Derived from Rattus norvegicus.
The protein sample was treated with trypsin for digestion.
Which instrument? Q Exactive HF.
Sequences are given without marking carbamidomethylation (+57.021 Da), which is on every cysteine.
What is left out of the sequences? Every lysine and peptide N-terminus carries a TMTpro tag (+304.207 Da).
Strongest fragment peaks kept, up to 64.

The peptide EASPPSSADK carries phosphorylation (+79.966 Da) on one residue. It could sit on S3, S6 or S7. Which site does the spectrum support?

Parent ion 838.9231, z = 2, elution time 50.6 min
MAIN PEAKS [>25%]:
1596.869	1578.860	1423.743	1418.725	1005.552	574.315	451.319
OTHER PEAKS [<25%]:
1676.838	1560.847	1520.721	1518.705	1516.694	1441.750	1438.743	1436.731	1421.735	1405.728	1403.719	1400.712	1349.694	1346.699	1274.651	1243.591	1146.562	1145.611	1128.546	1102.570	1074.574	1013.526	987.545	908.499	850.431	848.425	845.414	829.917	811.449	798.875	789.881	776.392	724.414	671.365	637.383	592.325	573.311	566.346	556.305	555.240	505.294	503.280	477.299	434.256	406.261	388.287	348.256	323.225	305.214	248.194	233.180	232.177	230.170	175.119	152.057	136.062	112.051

EAS[Phospho]PPSSADK, with S3 as the site. A fit to y_5 at 811.449, y_6 at 908.499 and y_7 at 1005.552 is obtained with S3 and not with S6. For y_4 at 724.414, y_6 at 908.499 and y_7 at 1005.552, S3 gives a match and placement on S7 gives none.

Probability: 99%
Fragment ions: 451.32 -> y_1; 566.35 -> y_2; 637.38 -> y_3; 724.41 -> y_4; 811.45 -> y_5; 908.50 -> y_6; 1005.55 -> y_7; 503.28 -> y_7(2+); 1243.59 -> y_9; 434.26 -> b_1; 505.29 -> b_2; 987.55 -> y_7-H2O; 1074.57 -> y_8-H3PO4; 1145.61 -> y_9-H3PO4; 573.31 -> y_9-H3PO4(2+); 574.32 -> b_3-H3PO4; 671.37 -> b_4-H3PO4; 1013.53 -> b_8-H3PO4; 1128.55 -> b_9-H3PO4; 406.26 -> a_1; 477.30 -> a_2; 829.92 -> p-H2O(2+); 1676.84 -> p; 555.24 -> internal PPSSAD; 305.21 -> intact tag